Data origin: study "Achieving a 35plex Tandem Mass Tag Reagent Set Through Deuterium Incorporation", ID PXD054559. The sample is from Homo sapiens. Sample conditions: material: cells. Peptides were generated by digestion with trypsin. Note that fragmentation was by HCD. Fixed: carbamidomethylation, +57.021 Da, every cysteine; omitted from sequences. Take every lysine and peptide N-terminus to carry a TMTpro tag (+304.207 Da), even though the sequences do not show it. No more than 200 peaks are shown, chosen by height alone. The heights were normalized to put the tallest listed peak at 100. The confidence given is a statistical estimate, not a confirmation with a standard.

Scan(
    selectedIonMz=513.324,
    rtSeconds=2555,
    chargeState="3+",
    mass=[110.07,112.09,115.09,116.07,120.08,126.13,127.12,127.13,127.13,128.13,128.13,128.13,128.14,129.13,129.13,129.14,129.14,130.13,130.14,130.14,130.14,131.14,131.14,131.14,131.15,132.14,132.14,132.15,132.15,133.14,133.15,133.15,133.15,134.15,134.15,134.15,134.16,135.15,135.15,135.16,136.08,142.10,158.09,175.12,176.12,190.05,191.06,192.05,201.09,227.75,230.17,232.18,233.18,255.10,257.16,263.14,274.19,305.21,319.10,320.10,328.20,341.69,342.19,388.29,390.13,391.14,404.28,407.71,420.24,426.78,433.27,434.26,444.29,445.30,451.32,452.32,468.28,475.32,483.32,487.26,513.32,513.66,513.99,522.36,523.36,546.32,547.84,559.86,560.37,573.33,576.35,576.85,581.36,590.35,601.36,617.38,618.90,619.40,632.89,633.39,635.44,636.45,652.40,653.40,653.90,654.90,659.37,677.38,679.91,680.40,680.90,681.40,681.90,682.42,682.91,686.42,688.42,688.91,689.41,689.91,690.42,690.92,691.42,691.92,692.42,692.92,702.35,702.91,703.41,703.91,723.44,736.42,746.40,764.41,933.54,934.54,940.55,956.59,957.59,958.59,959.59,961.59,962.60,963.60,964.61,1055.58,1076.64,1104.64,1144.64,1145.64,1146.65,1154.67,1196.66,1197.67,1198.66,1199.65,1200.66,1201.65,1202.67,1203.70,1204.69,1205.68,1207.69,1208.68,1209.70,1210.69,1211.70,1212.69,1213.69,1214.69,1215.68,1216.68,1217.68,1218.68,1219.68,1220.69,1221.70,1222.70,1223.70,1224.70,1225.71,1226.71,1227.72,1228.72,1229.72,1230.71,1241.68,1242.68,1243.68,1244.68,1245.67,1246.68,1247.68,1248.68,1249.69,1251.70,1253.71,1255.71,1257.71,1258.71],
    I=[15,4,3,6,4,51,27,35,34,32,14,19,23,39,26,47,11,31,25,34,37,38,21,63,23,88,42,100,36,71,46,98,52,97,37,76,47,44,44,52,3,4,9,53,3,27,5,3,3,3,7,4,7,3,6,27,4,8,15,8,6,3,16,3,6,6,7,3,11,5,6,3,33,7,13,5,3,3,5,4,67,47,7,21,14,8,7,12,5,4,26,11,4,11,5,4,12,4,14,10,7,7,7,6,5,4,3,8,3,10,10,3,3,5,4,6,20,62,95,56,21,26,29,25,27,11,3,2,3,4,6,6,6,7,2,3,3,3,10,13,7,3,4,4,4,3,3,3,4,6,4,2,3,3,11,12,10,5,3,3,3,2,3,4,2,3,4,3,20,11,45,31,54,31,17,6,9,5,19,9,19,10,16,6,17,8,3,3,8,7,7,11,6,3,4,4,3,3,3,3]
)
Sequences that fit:
  DKLEGLVR (0.99)
Molecular formula: C56[13C]14H122N14[15N]4O19; Calculated mass: 1536.9485 Da; Matched intensity: 59%; Bonds covered: 7 of 7; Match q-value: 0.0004; Precursor neutral mass: 1536.950 Da; Order taken from the database: none
Marked peaks:
175.12: y(1)
274.19: y(2)
444.29: y(4)
573.33: y(5)
686.42: y(6)
559.86: y(7) 2+
420.24: b(1)
426.78: b(2) 2+
483.32: b(3) 2+
547.84: b(4) 2+
576.35: b(5) 2+
632.89: b(6) 2+
682.42: b(7) 2+
158.09: y(1)-NH3
257.16: y(2)-NH3
513.32: p 3+
112.09: immonium R-NH3
305.21: tag ion
126.13: tag reporter
127.12: tag reporter
127.13: tag reporter
127.13: tag reporter
128.13: tag reporter
128.13: tag reporter
128.13: tag reporter
128.14: tag reporter
129.13: tag reporter
129.13: tag reporter
129.14: tag reporter
129.14: tag reporter
130.13: tag reporter
130.14: tag reporter
130.14: tag reporter
130.14: tag reporter
131.14: tag reporter
131.14: tag reporter
131.14: tag reporter
131.15: tag reporter
132.14: tag reporter
132.14: tag reporter
132.15: tag reporter
132.15: tag reporter
133.14: tag reporter
133.15: tag reporter
133.15: tag reporter
133.15: tag reporter
134.15: tag reporter
134.15: tag reporter
134.15: tag reporter
134.16: tag reporter
135.15: tag reporter
135.15: tag reporter
135.16: tag reporter
176.12: y(1) 13C
445.30: y(4) 13C
513.66: p 3+ 13C
513.99: p 3+ 13C2
560.37: y(7) 2+ 13C
576.85: b(5) 2+ 13C
633.39: b(6) 2+ 13C